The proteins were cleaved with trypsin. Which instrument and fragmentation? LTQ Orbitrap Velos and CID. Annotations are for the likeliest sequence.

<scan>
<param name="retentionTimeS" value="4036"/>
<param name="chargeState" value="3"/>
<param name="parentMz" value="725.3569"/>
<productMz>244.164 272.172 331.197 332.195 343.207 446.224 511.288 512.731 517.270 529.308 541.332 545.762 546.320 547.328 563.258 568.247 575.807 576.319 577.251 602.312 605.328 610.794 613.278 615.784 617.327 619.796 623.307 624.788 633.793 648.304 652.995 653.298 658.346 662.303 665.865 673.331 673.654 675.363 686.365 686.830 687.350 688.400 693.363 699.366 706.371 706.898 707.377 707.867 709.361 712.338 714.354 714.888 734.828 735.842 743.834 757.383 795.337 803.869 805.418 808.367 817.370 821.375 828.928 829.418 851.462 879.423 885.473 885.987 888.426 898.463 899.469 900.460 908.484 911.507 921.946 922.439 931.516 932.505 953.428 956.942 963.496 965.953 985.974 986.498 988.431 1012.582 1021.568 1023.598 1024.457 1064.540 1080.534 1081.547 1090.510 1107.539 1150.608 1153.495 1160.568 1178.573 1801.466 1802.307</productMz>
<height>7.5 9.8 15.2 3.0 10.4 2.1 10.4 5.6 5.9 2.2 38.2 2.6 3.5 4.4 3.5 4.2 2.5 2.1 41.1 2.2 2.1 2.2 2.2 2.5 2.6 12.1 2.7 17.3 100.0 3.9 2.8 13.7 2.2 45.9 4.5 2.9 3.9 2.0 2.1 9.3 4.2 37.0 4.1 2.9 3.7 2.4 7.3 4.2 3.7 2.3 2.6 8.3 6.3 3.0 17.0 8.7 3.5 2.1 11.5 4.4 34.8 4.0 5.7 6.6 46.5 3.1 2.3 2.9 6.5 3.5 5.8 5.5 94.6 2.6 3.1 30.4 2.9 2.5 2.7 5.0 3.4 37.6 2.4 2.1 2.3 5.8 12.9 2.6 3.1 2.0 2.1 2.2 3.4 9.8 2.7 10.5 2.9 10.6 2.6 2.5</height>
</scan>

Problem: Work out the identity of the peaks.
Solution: {"244.164": "y2", "331.197": "y3", "446.224": "b4", "511.288": "y9++", "512.731": "b10++", "541.332": "y5", "568.247": "b11-H2O++", "575.807": "y10++", "577.251": "b11++", "624.788": "b12-H2O++", "633.793": "b12++", "653.298": "b13-H2O++", "662.303": "b13++", "688.400": "y6", "734.828": "b14-H2O++", "743.834": "b14++", "808.367": "b15-H2O++", "817.370": "b15++", "851.462": "y7", "908.484": "y8", "922.439": "b17++", "956.942": "b18-H2O++", "965.953": "b18++", "1021.568": "y9", "1024.457": "b10", "1150.608": "y10", "1153.495": "b11"}

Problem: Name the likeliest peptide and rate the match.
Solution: TSEKEGYSAAQ(deam)IGYFPISPK
Posterior probability: 99%

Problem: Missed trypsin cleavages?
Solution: Missed after K4; count 1.

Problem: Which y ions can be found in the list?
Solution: y2, y3, y5, y6, y7, y8, y9 and y10.